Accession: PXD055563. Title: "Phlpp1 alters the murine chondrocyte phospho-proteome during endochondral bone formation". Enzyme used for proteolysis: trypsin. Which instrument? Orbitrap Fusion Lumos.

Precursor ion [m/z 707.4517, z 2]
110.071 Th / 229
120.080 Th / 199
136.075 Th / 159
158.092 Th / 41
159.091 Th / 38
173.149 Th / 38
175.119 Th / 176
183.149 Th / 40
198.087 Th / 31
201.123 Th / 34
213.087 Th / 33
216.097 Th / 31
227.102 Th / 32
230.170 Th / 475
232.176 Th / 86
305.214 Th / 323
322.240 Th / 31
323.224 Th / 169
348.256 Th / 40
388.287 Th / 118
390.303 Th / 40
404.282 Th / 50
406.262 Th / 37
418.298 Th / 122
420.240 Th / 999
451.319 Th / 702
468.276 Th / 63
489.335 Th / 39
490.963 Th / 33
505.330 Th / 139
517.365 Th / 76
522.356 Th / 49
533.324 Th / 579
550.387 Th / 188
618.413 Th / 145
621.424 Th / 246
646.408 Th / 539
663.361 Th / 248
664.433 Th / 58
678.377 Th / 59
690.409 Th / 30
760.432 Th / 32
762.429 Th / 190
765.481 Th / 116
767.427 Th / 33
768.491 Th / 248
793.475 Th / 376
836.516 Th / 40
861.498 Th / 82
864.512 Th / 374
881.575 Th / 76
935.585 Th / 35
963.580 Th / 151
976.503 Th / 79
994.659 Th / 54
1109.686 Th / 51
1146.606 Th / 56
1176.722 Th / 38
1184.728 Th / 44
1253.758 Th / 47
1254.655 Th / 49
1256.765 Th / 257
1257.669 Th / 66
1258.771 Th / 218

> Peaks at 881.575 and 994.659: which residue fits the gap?
It works out to 113.084, which fits leucine or isoleucine (L/I) (residue mass 113.084).

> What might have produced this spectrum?
[+304.2071]-DIIFAVK[+304.2071]
Posterior probability: 0.99

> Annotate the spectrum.
120.080 imm. F | 305.214 tag ion | 420.240 b1 | 451.319 y1 | 505.330 a2 | 533.324 b2 | 550.387 y2 | 618.413 a3 | 621.424 y3 | 646.408 b3 | 765.481 a4 | 768.491 y4 | 793.475 b4 | 836.516 a5 | 864.512 b5 | 881.575 y5 | 935.585 a6 | 963.580 b6 | 994.659 y6

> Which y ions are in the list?
y1, y2, y3, y4, y5 and y6.

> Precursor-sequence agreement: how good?
The m/z calculates to 707.4517, so the error is 0.0 ppm.

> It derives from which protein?
Pyruvate dehydrogenase E1 component subunit beta, mitochondrial (Pdhb, Q9D051), residues 348 to 354.